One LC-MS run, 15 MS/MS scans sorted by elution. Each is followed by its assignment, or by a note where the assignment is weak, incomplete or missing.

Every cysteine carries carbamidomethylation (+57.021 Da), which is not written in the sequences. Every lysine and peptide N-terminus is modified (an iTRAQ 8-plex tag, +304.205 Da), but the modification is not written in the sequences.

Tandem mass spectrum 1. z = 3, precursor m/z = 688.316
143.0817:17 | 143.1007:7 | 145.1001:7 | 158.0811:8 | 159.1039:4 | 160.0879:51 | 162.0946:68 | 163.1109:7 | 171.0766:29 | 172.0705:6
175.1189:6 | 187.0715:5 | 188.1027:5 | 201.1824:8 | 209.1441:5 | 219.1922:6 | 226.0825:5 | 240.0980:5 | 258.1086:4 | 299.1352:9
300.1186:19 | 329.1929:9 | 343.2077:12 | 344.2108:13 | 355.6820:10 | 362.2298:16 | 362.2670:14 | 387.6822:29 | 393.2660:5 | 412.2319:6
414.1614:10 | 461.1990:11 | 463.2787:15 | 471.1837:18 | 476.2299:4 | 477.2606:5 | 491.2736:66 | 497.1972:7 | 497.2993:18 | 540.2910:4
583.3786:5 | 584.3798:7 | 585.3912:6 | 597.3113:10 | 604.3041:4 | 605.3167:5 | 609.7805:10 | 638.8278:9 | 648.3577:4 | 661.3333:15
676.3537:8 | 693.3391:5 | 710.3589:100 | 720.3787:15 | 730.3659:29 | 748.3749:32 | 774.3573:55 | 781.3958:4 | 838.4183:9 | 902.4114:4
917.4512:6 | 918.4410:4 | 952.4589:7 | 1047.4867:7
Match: GEP[Oxidation]GSP[Oxidation]GENGAP[Oxidation]GQM[Oxidation]GPR (70%)
Fragment matches:
175.1189  y1
240.0980  int(P[Oxidation]GS-H2O)
258.1086  int(P[Oxidation]GS)
299.1352  int(P[Oxidation]GQ)
300.1186  int(EP[Oxidation]G)
329.1929  y3
355.6820  y7-CH4SO^2
362.2298  b1
387.6822  y7^2
412.2319  y4-CH4SO
414.1614  int(P[Oxidation]GEN)
463.2787  a2
471.1837  int(P[Oxidation]GENG)
476.2299  y4
491.2736  b2
540.2910  y5-CH4SO
597.3113  y6-CH4SO
661.3333  b4
710.3589  y7-CH4SO
720.3787  a5
730.3659  b5-H2O
748.3749  b5
774.3573  y7
781.3958  y8-CH4SO
838.4183  y9-CH4SO
902.4114  y9
918.4410  b7
952.4589  y10-CH4SO
1047.4867  b8

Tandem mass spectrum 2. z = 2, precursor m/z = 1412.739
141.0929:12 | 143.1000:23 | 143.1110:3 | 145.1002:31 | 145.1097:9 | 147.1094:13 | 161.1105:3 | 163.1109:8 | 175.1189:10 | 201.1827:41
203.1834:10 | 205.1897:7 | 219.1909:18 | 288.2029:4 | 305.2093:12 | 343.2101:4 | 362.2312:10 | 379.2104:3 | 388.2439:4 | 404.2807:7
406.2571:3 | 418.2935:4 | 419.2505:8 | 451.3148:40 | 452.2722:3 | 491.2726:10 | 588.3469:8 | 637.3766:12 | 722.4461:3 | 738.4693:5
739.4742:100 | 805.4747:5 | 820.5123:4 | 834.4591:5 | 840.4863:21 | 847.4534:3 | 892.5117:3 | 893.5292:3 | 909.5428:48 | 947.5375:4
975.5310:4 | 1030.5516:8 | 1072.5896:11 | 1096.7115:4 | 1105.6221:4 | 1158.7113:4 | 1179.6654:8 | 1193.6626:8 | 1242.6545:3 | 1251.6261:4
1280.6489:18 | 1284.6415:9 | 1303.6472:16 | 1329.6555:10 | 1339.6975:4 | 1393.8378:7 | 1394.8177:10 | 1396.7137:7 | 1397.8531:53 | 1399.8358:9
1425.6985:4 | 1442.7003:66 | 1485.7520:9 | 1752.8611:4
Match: GETGPAGRP[Oxidation]GEVGPP[Oxidation]GPP[Oxidation]GPAGEK (70%)
Fragment matches:
305.2093  intact tag
362.2312  b1
451.3148  y1
491.2726  b2
637.3766  y3
805.4747  y5
975.5310  y7
1030.5516  b8
1072.5896  y8
1242.6545  y10
1329.6555  b11
1339.6975  y11
1396.7137  y12
1485.7520  b13
1752.8611  b16

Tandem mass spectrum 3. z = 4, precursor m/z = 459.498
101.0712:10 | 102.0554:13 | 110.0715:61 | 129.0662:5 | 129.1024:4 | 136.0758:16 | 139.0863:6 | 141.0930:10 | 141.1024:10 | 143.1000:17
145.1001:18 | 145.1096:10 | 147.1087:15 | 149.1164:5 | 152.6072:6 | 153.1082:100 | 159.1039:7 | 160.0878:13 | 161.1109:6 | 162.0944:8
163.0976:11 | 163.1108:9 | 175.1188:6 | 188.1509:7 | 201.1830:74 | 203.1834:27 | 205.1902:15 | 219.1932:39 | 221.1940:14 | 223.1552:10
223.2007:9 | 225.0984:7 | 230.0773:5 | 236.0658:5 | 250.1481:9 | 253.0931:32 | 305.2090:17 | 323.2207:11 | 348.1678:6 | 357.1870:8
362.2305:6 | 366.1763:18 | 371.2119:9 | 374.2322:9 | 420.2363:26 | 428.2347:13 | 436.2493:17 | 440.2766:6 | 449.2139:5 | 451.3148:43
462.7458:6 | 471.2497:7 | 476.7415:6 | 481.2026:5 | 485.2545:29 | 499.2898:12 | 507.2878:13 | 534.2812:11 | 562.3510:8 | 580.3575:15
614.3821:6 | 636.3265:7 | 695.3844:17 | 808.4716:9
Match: N[Deamidated]NQIDHIDEK (95%)
Explained intensity: 24% | Bonds covered: 6 of 9 | Source protein: Lumican (LUM, P51884) | Residues: 75-84
Fragment matches:
101.0712  Q immonium
102.0554  E immonium
110.0715  H immonium
305.2090  intact tag
420.2363  b1
451.3148  y1
534.2812  b2
562.3510  y2-H2O
580.3575  y2
695.3844  y3
808.4716  y4

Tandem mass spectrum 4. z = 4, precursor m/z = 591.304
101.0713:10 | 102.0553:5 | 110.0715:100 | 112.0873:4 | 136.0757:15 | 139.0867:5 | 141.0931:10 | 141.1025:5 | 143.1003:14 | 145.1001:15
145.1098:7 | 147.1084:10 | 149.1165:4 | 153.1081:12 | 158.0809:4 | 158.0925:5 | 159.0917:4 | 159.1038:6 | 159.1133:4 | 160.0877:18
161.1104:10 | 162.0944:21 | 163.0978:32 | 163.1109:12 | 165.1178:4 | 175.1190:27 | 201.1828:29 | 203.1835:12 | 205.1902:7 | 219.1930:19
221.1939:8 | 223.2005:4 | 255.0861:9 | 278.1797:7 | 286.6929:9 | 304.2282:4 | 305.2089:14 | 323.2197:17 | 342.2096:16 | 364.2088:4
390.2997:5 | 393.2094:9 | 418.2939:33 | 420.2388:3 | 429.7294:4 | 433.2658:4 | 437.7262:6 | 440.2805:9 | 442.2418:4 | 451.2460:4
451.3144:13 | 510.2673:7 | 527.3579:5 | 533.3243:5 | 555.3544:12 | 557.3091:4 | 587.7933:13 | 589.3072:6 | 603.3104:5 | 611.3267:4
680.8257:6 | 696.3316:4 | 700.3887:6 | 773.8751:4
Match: RHEM[Oxidation]PPHIYAIADTAYR at M+1 (25%); RHEMP[Oxidation]PHIYAIADTAYR at M+1 (10%); RHEMPP[Oxidation]HIYAIADTAYR at M+1 (10%)
These differ only in where the modification sits.
Fragment matches under the best match:
102.0553  E immonium
110.0715  H immonium
112.0873  R-NH3 immonium
136.0757  Y immonium
158.0925  y1-NH3
175.1190  y1
364.2088  b3^2
437.7262  b4^2
510.2673  y4
603.3104  b7^2
696.3316  y6

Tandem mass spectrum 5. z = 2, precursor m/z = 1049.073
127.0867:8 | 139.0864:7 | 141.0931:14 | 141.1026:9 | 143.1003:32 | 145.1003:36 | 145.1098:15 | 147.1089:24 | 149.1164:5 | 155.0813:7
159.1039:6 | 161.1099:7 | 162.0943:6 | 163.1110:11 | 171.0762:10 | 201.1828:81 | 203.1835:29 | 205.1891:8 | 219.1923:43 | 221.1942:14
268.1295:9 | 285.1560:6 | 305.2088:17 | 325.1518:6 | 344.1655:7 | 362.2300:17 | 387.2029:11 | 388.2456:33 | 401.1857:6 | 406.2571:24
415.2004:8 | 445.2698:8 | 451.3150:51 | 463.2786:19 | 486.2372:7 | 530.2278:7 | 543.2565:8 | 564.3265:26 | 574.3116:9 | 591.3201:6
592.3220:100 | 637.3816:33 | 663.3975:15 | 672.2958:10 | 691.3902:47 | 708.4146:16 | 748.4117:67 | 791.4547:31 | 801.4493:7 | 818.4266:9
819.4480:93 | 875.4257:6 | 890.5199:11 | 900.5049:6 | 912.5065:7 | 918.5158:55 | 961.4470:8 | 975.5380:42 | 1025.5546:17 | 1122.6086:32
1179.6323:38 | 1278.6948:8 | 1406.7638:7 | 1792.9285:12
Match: TGEVGAVGPP[Oxidation]GFAGEK (90%)
Explained intensity: 62% | Bonds covered: 13 of 15 | Source protein: Collagen alpha-2(I) chain (COL1A2, P08123) | Residues: 831-846
Fragment matches:
127.0867  int(GP-CO)
155.0813  int(GP)
171.0762  int(P[Oxidation]G)
268.1295  int(GPP[Oxidation])
285.1560  int(GAVG)
305.2088  intact tag
325.1518  int(GPP[Oxidation]G)
406.2571  b1
445.2698  b2-H2O
451.3150  y1
463.2786  b2
543.2565  int(PP[Oxidation]GFAG)
564.3265  a3
574.3116  b3-H2O
592.3220  b3
637.3816  y3
663.3975  a4
691.3902  b4
708.4146  y4
748.4117  b5
791.4547  a6
819.4480  b6
890.5199  a7
900.5049  b7-H2O
912.5065  y6
918.5158  b7
975.5380  b8
1025.5546  y7
1122.6086  y8
1179.6323  y9
1278.6948  y10
1406.7638  y12

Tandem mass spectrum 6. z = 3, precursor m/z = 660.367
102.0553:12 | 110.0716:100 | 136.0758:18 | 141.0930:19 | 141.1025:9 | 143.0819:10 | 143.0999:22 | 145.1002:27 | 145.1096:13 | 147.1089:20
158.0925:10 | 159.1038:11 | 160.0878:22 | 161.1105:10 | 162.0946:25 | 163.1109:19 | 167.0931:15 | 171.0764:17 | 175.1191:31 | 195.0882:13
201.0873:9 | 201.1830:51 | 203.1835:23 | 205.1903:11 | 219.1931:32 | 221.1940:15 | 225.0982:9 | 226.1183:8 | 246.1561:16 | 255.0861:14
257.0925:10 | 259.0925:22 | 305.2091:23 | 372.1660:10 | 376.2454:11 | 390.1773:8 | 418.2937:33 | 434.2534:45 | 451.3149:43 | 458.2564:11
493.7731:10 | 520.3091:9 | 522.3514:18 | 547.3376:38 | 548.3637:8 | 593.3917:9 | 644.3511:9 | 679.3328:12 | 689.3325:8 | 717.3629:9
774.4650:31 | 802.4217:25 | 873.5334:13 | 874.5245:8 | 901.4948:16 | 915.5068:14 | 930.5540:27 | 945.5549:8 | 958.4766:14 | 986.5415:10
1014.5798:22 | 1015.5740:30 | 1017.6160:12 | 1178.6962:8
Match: AED[Dehydrated]SLLAAEEAAAK (20%); AE[Dehydrated]DSLLAAEEAAAK (15%)
These differ only in where the modification sits.
Fragment matches under the best match:
102.0553  E immonium
305.2091  intact tag
376.2454  b1
451.3149  y1
522.3514  y2
593.3917  y3
689.3325  b4
802.4217  b5
915.5068  b6
986.5415  b7

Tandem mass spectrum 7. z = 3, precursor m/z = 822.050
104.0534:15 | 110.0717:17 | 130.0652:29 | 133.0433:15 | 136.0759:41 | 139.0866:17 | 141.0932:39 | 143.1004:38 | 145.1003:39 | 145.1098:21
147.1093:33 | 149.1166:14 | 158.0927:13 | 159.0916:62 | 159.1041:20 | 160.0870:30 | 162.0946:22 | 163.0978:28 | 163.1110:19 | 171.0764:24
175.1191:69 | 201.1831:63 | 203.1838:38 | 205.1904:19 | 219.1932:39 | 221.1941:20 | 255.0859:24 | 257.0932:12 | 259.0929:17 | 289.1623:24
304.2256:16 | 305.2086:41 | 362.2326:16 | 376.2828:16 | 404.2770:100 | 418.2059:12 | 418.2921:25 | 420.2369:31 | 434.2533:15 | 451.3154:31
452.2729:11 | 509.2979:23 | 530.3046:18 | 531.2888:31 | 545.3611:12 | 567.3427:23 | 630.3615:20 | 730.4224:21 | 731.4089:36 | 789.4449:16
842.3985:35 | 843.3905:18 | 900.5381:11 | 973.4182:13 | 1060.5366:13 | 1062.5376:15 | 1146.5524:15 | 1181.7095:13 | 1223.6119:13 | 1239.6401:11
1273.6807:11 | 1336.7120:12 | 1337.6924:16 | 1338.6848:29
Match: VYCDMNTENGGWTVIQ[Deamidated]NR at M+2 (40%); VYCDMNTENGGWTVIQN[Deamidated]R at M+2 (20%)
Fragment matches under the best match:
104.0534  M immonium
133.0433  C(cam) immonium
136.0759  Y immonium
158.0927  y1-NH3
159.0916  W immonium
175.1191  y1
289.1623  y2
376.2828  a1
404.2770  b1
418.2059  y3
531.2888  y4
567.3427  b2
630.3615  y5
731.4089  y6
842.3985  b4

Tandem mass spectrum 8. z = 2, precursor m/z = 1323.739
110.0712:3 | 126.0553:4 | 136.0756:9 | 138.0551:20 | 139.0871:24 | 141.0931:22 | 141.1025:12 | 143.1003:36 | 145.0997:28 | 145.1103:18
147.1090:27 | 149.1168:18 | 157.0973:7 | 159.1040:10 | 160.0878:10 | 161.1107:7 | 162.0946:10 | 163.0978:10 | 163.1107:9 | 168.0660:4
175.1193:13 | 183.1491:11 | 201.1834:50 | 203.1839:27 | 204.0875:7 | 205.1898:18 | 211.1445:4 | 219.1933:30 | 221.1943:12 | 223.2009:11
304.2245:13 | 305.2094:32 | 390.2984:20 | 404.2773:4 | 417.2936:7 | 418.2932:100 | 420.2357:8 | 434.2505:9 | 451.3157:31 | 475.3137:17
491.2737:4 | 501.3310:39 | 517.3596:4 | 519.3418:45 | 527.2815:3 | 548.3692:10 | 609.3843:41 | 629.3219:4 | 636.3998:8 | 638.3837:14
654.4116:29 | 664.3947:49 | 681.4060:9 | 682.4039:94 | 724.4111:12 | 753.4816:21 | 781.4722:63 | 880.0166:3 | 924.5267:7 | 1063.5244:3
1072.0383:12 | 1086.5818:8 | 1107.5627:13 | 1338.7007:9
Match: ITYVPITGGTPSMVTVDGTK at M+1 (90%)
Explained intensity: 50% | Bonds covered: 8 of 19 | Source protein: Tenascin (TNC, P24821) | Residues: 1742-1761
Fragment matches:
136.0756  Y immonium
183.1491  int(PI-CO)
211.1445  int(PI)
305.2094  intact tag
390.2984  a1
418.2932  b1
451.3157  y1
501.3310  b2-H2O
519.3418  b2
527.2815  int(PITGGT)
609.3843  y3
654.4116  a3
664.3947  b3-H2O
682.4039  b3
724.4111  y4
753.4816  a4
781.4722  b4
924.5267  y6

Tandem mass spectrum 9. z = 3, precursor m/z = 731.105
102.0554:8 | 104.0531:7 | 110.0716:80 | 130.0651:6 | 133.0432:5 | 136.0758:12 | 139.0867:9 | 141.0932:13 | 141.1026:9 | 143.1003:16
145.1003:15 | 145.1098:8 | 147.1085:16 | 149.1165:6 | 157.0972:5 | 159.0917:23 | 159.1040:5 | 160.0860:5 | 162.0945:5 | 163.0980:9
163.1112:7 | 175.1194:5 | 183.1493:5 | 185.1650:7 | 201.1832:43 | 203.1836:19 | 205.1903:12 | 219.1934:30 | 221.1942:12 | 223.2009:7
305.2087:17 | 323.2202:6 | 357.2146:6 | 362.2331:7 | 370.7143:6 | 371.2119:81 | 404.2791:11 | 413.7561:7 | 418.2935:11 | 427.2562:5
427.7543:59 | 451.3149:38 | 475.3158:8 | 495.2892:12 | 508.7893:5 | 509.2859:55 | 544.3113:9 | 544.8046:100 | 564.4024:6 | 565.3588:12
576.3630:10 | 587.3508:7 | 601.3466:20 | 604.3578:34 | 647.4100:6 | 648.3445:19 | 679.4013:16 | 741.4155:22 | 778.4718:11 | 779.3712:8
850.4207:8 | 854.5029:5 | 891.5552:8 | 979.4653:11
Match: GLQ[Deamidated]HLYALVLVNNK (99%)
Explained intensity: 55% | Bonds covered: 13 of 13 | Source protein: Biglycan (BGN, P21810) | Residues: 112-125
Fragment matches:
110.0716  H immonium
136.0758  Y immonium
362.2331  b1
371.2119  b4^2
427.7543  b5^2
451.3149  y1
475.3158  b2
509.2859  b6^2
544.8046  b7^2
565.3588  y2
576.3630  a3
601.3466  b8^2
604.3578  b3
679.4013  y3
741.4155  b4
778.4718  y4
854.5029  b5
891.5552  y5

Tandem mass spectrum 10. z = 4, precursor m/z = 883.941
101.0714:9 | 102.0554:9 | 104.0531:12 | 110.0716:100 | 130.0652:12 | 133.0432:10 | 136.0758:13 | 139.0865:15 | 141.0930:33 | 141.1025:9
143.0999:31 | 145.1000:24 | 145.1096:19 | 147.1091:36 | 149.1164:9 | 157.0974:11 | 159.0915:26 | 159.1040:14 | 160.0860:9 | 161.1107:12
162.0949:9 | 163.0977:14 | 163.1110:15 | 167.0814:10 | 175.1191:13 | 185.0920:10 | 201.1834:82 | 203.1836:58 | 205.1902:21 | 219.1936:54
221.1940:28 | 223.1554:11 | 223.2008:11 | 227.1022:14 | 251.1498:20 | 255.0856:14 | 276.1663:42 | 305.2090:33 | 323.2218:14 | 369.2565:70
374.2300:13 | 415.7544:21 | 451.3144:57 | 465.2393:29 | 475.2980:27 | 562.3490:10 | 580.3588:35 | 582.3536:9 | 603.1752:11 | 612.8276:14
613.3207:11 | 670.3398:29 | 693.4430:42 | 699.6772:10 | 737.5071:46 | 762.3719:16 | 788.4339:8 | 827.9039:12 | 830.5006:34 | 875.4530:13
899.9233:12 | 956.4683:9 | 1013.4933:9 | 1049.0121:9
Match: KPDCDDWESGLNAMECALHLEK at M+2 (98%)
Explained intensity: 43% | Bonds covered: 13 of 21 | Source protein: Ferritin heavy chain (FTH1, P02794) | Residues: 88-109
Fragment matches:
102.0554  E immonium
104.0531  M immonium
110.0716  H immonium
133.0432  C(cam) immonium
159.0915  W immonium
305.2090  intact tag
369.2565  b1^2
415.7544  y4^2
451.3144  y1
475.2980  b3^2
562.3490  y2-H2O
580.3588  y2
612.8276  b5^2
670.3398  b6^2
693.4430  y3
737.5071  b1
827.9039  b8^2
830.5006  y4
899.9233  b10^2
956.4683  b11^2
1013.4933  b12^2
1049.0121  b13^2

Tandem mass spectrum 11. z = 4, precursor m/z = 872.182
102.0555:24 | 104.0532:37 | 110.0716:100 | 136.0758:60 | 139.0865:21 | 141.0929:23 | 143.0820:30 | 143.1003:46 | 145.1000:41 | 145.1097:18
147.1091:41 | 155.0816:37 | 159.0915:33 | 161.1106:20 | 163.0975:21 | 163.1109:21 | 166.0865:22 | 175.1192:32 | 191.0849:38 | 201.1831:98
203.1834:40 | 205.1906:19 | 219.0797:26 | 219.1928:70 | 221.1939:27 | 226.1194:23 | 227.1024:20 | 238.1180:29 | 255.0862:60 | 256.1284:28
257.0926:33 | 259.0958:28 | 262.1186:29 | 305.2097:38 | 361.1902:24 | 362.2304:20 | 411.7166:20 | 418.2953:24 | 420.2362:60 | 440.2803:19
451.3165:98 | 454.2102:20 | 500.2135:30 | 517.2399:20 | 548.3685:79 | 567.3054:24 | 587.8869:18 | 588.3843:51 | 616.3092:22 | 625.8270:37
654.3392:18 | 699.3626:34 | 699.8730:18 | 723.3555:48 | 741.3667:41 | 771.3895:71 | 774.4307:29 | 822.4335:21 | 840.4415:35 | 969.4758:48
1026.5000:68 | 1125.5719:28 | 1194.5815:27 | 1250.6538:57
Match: DFSSVEGVSMEPGTFNVFPCYQ[Deamidated]LHK at M+1 (90%)
Explained intensity: 45% | Bonds covered: 12 of 24 | Source protein: Collagen alpha-1(XIV) chain (COL14A1, Q05707) | Residues: 1242-1266
Fragment matches:
102.0555  E immonium
104.0532  M immonium
110.0716  H immonium
136.0758  Y immonium
238.1180  int(PGT-H2O)
256.1284  int(PGT)
305.2097  intact tag
420.2362  b1
451.3165  y1
517.2399  int(PGTFN)
567.3054  b2
588.3843  y2
616.3092  int(PGTFNV)
625.8270  y7^2
654.3392  b3
699.3626  y8^2
723.3555  b4-H2O
741.3667  b4
822.4335  b5-H2O
840.4415  b5
969.4758  b6
1026.5000  b7
1125.5719  b8
1194.5815  b9-H2O
1250.6538  y7

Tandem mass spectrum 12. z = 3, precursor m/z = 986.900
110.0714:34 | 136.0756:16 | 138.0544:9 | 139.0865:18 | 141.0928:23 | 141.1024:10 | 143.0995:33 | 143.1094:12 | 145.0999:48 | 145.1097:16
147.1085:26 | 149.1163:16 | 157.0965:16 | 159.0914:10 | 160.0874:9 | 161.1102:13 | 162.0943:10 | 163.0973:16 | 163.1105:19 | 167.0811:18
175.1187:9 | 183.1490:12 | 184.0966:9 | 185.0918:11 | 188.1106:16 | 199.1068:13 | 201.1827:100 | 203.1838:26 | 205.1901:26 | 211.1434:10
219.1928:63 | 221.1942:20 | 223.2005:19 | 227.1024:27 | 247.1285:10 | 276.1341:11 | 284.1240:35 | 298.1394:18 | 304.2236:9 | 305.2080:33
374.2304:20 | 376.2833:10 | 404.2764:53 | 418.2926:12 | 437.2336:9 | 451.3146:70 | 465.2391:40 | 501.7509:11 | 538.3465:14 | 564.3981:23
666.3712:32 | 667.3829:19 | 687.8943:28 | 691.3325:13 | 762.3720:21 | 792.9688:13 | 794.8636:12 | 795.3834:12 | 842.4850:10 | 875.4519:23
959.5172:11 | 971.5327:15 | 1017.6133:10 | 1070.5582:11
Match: VFDEFKPLVEEPQNLIK at M+1 (45%); VFDEFKPLVEEPQ[Deamidated]NLIK (20%); VFDEFKPLVEEPQN[Deamidated]LIK (20%)
Source protein: Albumin (ALB, P02768) | Residues: 397-413
Fragment matches under the best match:
305.2080  intact tag
376.2833  a1
404.2764  b1
451.3146  y1
564.3981  y2
666.3712  b3
687.8943  b6^2
792.9688  b8^2
842.4850  b9^2
971.5327  b11^2

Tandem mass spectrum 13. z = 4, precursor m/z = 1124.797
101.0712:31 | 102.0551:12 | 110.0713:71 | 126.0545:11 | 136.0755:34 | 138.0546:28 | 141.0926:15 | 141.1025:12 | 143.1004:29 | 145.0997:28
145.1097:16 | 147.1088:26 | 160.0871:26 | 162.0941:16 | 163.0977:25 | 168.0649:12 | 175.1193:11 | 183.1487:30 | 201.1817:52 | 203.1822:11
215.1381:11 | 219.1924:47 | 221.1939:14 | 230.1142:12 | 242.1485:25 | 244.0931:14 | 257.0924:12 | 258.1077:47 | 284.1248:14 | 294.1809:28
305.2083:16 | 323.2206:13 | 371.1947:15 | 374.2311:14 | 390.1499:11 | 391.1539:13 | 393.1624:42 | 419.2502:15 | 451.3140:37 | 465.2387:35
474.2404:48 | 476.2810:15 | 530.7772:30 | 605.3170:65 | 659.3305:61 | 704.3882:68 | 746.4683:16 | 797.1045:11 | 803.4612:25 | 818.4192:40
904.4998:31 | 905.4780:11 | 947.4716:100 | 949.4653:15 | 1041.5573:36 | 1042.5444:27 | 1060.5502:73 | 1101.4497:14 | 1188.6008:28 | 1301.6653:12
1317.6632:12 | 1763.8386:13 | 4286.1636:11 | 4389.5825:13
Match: NADVNELQEIASEPDSTHVYNVAEFDLM[Oxidation]HTVVESLTR at M+3 (80%); NADVNELQEIASEPDSTHVYN[Deamidated]VAEFDLM[Oxidation]HTVVESLTR at M+2 (10%)
A deamidated peptide is hard to tell from a heavier isotope of the unmodified one.
Source protein: Collagen alpha-1(XIV) chain (COL14A1, Q05707) | Residues: 296-332
Fragment matches under the best match:
101.0712  Q immonium
102.0551  E immonium
110.0713  H immonium
136.0755  Y immonium
175.1193  y1
305.2083  intact tag
419.2502  b1
476.2810  y4
605.3170  b3
704.3882  b4
803.4612  y7
818.4192  b5
904.4998  y8
947.4716  b6
1041.5573  y9
1042.5444  b7-H2O
1060.5502  b7
1188.6008  b8
1301.6653  y11
1317.6632  b9
1763.8386  y15

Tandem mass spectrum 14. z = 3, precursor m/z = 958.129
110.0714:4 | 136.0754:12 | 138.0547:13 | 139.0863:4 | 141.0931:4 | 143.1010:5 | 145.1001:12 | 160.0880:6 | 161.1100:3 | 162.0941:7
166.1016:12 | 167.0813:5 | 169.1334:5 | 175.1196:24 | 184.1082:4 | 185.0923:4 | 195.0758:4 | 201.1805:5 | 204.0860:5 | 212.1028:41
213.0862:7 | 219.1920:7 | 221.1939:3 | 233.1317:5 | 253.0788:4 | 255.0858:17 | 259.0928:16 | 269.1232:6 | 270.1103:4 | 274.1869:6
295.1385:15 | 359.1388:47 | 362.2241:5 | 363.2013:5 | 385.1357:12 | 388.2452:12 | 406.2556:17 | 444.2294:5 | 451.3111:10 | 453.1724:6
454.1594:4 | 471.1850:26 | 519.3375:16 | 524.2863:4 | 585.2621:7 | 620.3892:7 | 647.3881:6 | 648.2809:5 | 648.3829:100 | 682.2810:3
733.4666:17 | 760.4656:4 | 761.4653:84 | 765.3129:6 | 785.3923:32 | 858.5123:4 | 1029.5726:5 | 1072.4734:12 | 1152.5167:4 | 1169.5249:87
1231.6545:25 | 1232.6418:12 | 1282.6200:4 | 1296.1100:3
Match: TLEIPGNSDPNM[Oxidation]IPDGDFNSYVR at M+1 (75%); TLEIPGNSDP[Oxidation]NMIPDGDFNSYVR at M+1 (20%)
These differ only in where the modification sits.
Fragment matches under the best match:
136.0754  Y immonium
175.1196  y1
184.1082  int(PN-CO)
185.0923  int(DP-CO)
212.1028  int(PN)
213.0862  int(DP)
269.1232  int(PGN)
270.1103  int(PDG)
274.1869  y2
359.1388  int(PNM[Oxidation])
385.1357  int(PDGD)
406.2556  b1
471.1850  int(PGNSD)
519.3375  b2
524.2863  y4
585.2621  y10^2
620.3892  a3
648.3829  b3
761.4653  b4
785.3923  y6
858.5123  b5
1029.5726  b7
1072.4734  y9
1152.5167  y10-NH3
1169.5249  y10
1231.6545  b9
1282.6200  y11

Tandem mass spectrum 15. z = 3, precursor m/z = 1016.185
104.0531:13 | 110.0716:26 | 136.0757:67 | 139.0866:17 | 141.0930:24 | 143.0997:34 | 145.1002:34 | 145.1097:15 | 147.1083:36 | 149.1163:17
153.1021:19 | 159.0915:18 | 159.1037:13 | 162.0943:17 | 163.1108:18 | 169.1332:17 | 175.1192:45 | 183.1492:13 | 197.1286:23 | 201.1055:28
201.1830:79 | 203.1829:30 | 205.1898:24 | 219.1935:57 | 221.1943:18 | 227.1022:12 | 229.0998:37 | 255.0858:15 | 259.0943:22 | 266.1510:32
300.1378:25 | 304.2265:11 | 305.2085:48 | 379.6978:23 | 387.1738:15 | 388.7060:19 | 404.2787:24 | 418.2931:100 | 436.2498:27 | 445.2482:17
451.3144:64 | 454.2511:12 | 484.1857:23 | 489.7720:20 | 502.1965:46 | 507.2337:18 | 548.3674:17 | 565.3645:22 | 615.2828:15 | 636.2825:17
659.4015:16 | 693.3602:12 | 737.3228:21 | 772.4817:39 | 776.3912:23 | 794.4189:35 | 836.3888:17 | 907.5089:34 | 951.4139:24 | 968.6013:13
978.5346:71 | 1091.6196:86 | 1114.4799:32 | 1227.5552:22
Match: GTETTLALPMASDLLLYDVTENSMR at M+1 (99%)
Explained intensity: 33% | Bonds covered: 13 of 24 | Source protein: Collagen alpha-1(XIV) chain (COL14A1, Q05707) | Residues: 436-460
Fragment matches:
104.0531  M immonium
136.0757  Y immonium
175.1192  y1
300.1378  int(PMA)
502.1965  int(PMASD)
507.2337  y4
615.2828  int(PMASDL)
636.2825  y5
693.3602  b4
737.3228  y6
794.4189  b5
836.3888  y7
907.5089  b6
951.4139  y8
978.5346  b7
1091.6196  b8
1114.4799  y9
1227.5552  y10

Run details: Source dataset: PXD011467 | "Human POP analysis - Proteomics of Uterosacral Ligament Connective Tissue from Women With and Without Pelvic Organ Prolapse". The sample under study is from Homo sapiens. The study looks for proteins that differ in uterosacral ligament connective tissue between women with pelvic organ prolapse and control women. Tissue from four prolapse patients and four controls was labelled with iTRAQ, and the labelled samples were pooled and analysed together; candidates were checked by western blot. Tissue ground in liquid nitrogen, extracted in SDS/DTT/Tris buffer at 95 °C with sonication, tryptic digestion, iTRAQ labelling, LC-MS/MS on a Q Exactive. The sample: material: uterosacral ligament connective tissue. Digestion was done with trypsin. Spectrometer: Q Exactive.